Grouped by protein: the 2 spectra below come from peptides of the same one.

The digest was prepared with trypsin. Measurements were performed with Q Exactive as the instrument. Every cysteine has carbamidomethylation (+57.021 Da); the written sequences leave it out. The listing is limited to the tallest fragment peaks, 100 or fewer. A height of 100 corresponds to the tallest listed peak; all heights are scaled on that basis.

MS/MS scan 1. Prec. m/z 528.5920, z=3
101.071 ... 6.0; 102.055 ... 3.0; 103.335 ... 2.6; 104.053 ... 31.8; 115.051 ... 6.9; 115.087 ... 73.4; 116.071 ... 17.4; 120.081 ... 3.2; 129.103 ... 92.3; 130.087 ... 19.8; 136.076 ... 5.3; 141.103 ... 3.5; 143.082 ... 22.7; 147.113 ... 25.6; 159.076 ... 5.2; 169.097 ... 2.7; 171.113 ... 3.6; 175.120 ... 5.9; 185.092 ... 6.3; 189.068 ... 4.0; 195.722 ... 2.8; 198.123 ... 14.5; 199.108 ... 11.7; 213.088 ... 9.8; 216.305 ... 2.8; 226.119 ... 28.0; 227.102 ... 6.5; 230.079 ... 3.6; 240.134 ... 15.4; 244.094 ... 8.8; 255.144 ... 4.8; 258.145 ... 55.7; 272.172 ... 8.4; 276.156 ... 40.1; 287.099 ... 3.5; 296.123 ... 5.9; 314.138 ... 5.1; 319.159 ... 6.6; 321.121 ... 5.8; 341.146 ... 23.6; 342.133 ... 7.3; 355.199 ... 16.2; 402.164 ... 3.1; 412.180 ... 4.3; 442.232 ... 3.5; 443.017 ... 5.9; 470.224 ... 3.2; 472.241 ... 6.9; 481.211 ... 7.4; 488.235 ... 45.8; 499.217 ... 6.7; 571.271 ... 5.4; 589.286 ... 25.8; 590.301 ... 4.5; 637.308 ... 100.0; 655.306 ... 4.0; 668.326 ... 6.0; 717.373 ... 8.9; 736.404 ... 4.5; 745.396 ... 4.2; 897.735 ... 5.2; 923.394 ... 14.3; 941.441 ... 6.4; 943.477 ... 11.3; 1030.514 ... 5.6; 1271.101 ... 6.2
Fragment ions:
* 129.103 = y1-18
* 115.087 = a2
* 258.145 = y2-18
* 488.235 = y4
* 276.156 = y2
* 589.286 = y5
* 147.113 = y1
* 341.146 = internal PQD
* 143.082 = b2
* 130.087 = y1-17
* 355.199 = internal PEK
* 240.134 = b3
* 943.477 = y8
* 717.373 = y6
* 472.241 = y8^2+
* 499.217 = internal PQDAS
* 101.071 = Imm-Q
* 668.326 = internal PEKTPD
* 1030.514 = y9
* 571.271 = y5-18
* 442.232 = internal SPEK
* 470.224 = y4-18
* 402.164 = internal QDAS
* 102.055 = Imm-E
Shortlist:
  AAPQDASPEKTPDEK (99%)

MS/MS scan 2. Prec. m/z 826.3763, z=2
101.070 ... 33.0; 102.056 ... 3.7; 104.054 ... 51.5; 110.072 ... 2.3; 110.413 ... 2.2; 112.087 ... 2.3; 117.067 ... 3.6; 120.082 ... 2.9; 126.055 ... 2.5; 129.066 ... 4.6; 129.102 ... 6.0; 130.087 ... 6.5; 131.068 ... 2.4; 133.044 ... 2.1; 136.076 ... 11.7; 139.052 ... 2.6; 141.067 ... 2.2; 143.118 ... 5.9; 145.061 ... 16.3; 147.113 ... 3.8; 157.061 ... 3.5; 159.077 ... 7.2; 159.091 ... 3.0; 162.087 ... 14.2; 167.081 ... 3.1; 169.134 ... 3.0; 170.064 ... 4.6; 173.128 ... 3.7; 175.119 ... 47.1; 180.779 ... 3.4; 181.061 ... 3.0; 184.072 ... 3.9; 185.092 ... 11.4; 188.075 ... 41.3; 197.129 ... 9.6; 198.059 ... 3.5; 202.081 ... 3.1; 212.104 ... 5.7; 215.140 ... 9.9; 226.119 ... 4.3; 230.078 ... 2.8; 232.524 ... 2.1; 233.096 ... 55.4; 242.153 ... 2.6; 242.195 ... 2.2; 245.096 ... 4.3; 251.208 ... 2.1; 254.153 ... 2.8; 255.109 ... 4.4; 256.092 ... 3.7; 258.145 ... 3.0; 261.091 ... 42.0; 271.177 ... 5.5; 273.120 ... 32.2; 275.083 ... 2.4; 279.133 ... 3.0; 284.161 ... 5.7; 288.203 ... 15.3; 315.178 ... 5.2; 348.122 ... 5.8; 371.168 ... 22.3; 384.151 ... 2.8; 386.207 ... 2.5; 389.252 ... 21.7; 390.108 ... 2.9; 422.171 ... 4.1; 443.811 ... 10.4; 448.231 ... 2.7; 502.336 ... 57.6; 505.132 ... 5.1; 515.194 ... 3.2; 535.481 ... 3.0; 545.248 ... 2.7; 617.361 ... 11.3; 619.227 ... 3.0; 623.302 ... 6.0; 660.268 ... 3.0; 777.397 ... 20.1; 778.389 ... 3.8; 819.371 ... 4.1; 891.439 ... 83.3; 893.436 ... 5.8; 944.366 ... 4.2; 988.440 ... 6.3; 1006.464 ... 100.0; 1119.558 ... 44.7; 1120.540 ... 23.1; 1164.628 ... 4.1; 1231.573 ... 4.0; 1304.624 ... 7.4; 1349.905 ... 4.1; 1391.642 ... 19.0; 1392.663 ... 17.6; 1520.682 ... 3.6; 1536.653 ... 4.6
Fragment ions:
* 1006.464 = y8
* 891.439 = y7
* 502.336 = y4
* 233.096 = a2
* 104.054 = Imm-M
* 175.119 = y1
* 1119.558 = y9
* 261.091 = b2
* 101.070 = Imm-Q
* 273.120 = internal SGQ
* 389.252 = y3
* 777.397 = y6
* 1391.642 = y12
* 145.061 = internal SG
* 288.203 = y2
* 617.361 = y5
* 215.140 = internal LT
* 197.129 = internal LT-18
* 1304.624 = y11
* 988.440 = y8-18
* 348.122 = b3
* 271.177 = y2-17
* 505.132 = internal DNCD
* 255.109 = internal SGQ-18
* 102.056 = Imm-E
* 117.067 = internal SG-28
* 1520.682 = y13
* 515.194 = b5-18
* 202.081 = internal DN-28
* 390.108 = internal DNC
* 230.078 = internal DN
* 386.207 = internal SGQL
* 275.083 = internal NC
* 112.087 = Imm-R-17
* 133.044 = Imm-C(cam)
Shortlist:
  MESGQLDNCDLTLR (99%)

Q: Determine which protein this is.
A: HD domain-containing protein (HMPREF9195_01447, A0AA87TES1, Treponema medium).

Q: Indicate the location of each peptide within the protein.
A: MESGQLDNCDLTLR (699-712), AAPQDASPEKTPDEK (756-770).

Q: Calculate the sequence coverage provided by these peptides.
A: Residues covered: 29; residues in the protein: 840; coverage: 3%.